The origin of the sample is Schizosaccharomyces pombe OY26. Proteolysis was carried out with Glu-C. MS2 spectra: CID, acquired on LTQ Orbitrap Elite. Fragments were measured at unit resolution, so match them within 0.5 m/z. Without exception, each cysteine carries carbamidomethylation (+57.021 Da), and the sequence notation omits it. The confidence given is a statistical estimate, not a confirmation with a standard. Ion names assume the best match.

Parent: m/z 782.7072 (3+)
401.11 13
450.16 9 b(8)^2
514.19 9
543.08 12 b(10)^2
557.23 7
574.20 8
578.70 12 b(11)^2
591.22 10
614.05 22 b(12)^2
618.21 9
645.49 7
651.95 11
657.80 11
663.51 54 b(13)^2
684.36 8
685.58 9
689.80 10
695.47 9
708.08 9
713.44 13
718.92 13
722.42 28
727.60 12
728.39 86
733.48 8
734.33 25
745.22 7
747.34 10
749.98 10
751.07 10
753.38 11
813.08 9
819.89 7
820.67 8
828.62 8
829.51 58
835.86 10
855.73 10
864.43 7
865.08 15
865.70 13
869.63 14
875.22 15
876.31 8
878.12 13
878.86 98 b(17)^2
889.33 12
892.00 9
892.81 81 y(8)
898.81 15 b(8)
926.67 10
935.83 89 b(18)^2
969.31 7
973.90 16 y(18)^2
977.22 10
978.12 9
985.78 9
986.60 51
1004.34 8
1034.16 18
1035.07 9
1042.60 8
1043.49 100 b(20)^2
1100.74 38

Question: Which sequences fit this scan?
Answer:
- PSTDLKKQADAAVESDVNTNNE - 99%